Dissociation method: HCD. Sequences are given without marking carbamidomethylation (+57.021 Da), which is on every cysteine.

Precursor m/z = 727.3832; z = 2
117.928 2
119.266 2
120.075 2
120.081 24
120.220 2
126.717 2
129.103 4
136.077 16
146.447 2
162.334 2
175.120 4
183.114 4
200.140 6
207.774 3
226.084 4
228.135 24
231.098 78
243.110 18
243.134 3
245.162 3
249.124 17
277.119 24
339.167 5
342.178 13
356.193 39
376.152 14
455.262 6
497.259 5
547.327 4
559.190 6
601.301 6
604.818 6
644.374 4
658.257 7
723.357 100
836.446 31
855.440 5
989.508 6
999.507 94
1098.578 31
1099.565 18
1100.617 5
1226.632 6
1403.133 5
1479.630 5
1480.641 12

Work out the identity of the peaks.
175.120	y1
497.259	y4
723.357	y6
836.446	y7
999.507	y8
1098.578	y9
1226.632	y10
228.135	b2
356.193	b3
455.262	b4
604.818	b10++
339.167	b3-NH3
601.301	b5-NH3
200.140	a2
243.110	int NQ
342.178	int NQV
136.077	immonium Y

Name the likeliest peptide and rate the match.
INQVYLPENHAR - very strong